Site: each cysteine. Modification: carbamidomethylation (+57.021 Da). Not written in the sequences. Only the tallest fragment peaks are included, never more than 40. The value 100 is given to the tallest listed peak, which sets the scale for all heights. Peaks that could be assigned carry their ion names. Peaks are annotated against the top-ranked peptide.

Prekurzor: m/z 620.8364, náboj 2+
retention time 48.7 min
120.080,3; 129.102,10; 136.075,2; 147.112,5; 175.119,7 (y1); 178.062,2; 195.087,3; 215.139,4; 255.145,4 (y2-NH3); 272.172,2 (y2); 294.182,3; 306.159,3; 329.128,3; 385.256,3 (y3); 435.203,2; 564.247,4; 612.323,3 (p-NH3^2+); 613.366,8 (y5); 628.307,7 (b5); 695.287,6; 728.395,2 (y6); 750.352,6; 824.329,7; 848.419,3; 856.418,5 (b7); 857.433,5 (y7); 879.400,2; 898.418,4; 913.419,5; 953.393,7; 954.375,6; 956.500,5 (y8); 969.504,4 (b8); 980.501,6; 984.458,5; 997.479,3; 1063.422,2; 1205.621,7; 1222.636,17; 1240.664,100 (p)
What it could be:
1) QRVEDVELPR (confidence 99%)
Elemental formula: C52H89N17O18; Mass error: +0.9 ppm; Matched intensity: 54%; Bonds covered: 7 of 9; Precursor neutral mass: 1239.658 Da; Order not shown by the fragments: Q1-R2, V6-E7
Probably mixed in: TGQEEMEEMR, charge 2, m/z 620.25; its peaks: y2 306.159, y3 435.203, y4 564.247, y5 695.287, y6 824.329

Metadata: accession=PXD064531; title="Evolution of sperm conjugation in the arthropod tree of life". Experimental condition: organism: Cuerna striata; material: spermatostyles (pooled from several males); extract: SDS-PAGE gel slice, in-gel tryptic digest; fraction: gel slice 2. Digestion was done with trypsin. The measurements were made on Orbitrap Fusion Lumos.